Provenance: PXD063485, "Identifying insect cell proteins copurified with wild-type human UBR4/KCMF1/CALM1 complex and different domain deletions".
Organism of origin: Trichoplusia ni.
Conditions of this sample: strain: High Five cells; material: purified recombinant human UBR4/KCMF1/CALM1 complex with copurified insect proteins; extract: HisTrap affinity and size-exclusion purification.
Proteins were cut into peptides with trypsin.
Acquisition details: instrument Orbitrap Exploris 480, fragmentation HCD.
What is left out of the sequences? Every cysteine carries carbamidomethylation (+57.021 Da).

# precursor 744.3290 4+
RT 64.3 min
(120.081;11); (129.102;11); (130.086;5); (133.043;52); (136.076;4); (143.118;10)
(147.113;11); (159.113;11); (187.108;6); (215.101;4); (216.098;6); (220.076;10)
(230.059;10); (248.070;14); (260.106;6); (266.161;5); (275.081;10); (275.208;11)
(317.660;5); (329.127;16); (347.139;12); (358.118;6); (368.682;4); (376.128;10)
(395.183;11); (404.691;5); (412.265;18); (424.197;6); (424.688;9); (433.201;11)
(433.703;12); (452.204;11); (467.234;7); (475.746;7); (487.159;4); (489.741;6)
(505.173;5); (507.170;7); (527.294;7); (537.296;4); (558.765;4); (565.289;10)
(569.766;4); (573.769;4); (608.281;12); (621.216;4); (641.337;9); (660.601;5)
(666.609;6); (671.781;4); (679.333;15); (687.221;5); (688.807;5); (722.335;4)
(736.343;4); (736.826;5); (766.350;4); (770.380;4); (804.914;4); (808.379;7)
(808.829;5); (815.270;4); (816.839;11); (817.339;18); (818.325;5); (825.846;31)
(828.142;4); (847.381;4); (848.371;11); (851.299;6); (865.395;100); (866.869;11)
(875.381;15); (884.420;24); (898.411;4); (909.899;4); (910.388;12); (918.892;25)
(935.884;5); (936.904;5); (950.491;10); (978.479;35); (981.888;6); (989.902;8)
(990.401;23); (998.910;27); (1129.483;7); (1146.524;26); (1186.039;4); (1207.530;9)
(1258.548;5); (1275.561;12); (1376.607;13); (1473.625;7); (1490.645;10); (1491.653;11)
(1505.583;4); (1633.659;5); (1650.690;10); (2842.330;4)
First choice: AWHGLNEGICSVCNTEFDNENDHKK
ID confidence: 99%
Modified residues: only the fixed ones
Monoisotopic mass: 2973.2770 Da
Precursor mass error: +3.3 ppm
Backbone bonds with an ion: 21 of 24
Protein: Uncharacterized protein LOC113494730 (LOC113494730, A0A7E5VL01)
Protein positions: 118-142
Taxon: Trichoplusia ni
Observed mass: 2973.287 Da
Order taken from the database: A1-H3, F17-D18
Marked peaks: b8+ 865.40, immonium C(cam) 133.04, b9+ 978.48, y13++ 825.85, y16++ 998.91, y9+ 1146.52, y15++ 918.89, y7+ 884.42, y16-NH3++ 990.40, y3+ 412.27, y13-NH3++ 817.34, int. CSV-H2O 329.13, b6+ 679.33, y14++ 875.38, int. CS 248.07, y11+ 1376.61, y10+ 1275.56, y15-NH3++ 910.39, int. CSV 347.14, b8++ iso1 433.70, immonium F 120.08, b3+ 395.18, y1-H2O+ 129.10, y2+ 275.21, y1+ 147.11, int. SV-CO 159.11, y12+ iso1 1491.65, b4+ 452.20, y13-H2O++ 816.84, b8-NH3+ 848.37, y14-NH3++ 866.87, b8++ 433.20, y12+ 1490.65, int. CS-CO 220.08, b5+ 565.29, int. CS-H2O 230.06, int. CNT 376.13, a9+ 950.49, y13+ 1650.69, int. CN 275.08, y5+ 641.34, b8-NH3++ 424.69, b11-H2O+ 1207.53, y16-H2O++ 989.90, y12-NH3+ 1473.63, y4+ 527.29, y9-NH3+ 1129.48, int. CSVC 507.17, b7+ 808.38, int. VC 260.11, int. CNT-H2O 358.12, int. SV 187.11, b8-H2O++ 424.20, b9++ 489.74, int. NT 216.10, b7++ 404.69, y11++ 688.81, int. HK 266.16, int. CNTE 505.17, y12-H2O++ 736.83, y1-NH3+ 130.09, y13-NH3+ 1633.66, y6+ 770.38, a5+ 537.30, b8-H2O+ 847.38, y9++ 573.77